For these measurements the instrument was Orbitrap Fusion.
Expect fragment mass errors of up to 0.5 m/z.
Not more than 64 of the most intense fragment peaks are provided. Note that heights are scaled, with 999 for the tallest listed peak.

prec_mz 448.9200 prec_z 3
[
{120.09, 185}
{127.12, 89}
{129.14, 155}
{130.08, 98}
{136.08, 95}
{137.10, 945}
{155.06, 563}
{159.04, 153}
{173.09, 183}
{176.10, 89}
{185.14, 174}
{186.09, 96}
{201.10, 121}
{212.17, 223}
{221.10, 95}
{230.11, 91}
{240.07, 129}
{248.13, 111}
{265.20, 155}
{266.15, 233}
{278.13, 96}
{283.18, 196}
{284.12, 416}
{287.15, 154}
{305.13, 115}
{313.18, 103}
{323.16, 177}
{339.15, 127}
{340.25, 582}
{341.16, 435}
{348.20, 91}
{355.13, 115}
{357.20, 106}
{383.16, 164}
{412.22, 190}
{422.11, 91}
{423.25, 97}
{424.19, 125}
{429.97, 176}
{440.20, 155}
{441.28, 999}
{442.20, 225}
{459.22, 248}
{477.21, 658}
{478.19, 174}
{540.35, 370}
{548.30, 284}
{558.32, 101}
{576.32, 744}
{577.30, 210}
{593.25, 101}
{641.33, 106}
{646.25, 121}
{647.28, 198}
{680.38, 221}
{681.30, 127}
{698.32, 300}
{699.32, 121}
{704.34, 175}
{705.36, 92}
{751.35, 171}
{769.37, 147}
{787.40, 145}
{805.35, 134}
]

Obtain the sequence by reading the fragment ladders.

The precursor sits at m/z 448.9200 with charge 3+, so the neutral mass is 1343.738 Da.

y ions in order from the C-terminus, measured from water plus a proton (19.018):
y? 155.06: +136.04 = a stretch that the mass alone does not identify
y? 283.18: +128.12 = K/Q
y? 340.25: +57.07 = G
y? 441.28: +101.03 = T
y? 540.35: +99.07 = V
y? 641.33: +100.98 = T
y? 698.32: +56.99 = G
y? 769.37: +71.05 = A
From the last y ion to the whole peptide (MH+): 575.38 = a stretch that the mass alone does not identify

b ladder (N-terminus first), start = proton (1.007):
b? 348.20: +347.19 = a stretch that the mass alone does not identify
b? 477.21: +129.01 = E
b? 647.28: +170.07 = a gap consistent with A + V, or G + L/I
b? 704.34: +57.06 = G
b? 805.35: +101.01 = T

Across the two ladders, b 477.21 to the complement of y 769.37: 99.17 = V

Sequence with mass gaps: <gap 347.19>EVAGTVTG(K/Q)<gap 136.04>.

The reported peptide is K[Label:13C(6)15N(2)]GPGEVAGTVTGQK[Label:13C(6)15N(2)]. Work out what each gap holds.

347.19: K[Label:13C(6)15N(2)]GPG, 347.205 by calculation
136.04: K[Label:13C(6)15N(2)], 136.109 by calculation
Peptide mass: 1343.738 Da (calculated).

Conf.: 0.99
Identified fragments: 137.10: y1-H2O, 155.06: y1, 176.10: b2-H2O, 266.15: y2-NH3, 283.18: y2, 323.16: y3-NH3, 340.25: y3, 348.20: b4, 423.25: y4-H2O, 424.19: y4-NH3, 441.28: y4, 442.20: y4+i, 459.22: b5-H2O, 477.21: b5, 478.19: b5+i, 540.35: y5, 548.30: a6, 558.32: b6-H2O, 576.32: b6 or y12²⁺, 641.33: y6, 647.28: b7, 698.32: y7, 699.32: y7+i, 704.34: b8, 705.36: b8+i, 769.37: y8, 787.40: b9-H2O, 805.35: b9